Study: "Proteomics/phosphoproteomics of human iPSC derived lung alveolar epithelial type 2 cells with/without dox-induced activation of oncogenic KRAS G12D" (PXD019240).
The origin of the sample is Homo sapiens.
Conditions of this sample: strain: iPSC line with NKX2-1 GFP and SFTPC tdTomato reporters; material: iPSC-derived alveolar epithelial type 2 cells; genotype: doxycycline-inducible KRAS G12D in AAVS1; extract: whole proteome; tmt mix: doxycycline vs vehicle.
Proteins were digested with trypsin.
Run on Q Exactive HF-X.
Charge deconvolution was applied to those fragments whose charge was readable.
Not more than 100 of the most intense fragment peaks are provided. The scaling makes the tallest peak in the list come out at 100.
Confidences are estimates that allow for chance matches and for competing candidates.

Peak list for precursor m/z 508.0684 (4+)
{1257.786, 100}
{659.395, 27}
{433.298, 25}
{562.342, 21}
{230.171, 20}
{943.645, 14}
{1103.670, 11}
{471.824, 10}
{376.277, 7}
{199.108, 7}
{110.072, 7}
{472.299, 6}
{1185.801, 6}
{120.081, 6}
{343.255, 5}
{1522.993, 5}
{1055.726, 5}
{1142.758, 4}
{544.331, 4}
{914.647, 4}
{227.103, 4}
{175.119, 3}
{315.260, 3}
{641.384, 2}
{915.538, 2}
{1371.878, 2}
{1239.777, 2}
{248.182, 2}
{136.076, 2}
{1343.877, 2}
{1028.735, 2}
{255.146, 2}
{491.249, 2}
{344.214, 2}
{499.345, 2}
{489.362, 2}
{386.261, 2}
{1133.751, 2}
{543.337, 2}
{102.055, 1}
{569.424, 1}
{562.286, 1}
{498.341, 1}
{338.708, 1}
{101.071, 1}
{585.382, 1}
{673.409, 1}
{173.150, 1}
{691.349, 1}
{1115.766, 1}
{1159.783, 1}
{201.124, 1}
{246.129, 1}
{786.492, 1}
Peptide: [TMT6plex]-IEIK[TMT6plex]LSDIPEGK[TMT6plex]
Reliability: 0.99
Runners-up: none
Calculated monoisotopic mass: 2028.2439 Da
Precursor mass error: +0.3 ppm
Bond coverage: 11 of 11
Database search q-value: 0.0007
Ions assigned:
* 102.055 = immonium E
* 199.108 = internal PE-CO
* 201.124 = internal LS
* 227.103 = internal PE
* 230.171 = intact tag
* 315.260 = a1
* 343.255 = b1
* 376.277 = y1
* 433.298 = y2
* 471.824 = b4^2
* 472.299 = b2
* 544.331 = y3-H2O
* 562.342 = y3
* 585.382 = b3
* 641.384 = y4-H2O
* 659.395 = y4
* 673.409 = internal K[TMT6plex]LSD
* 1055.726 = b5
* 1142.758 = b6
* 1239.777 = b7-H2O
* 1257.786 = b7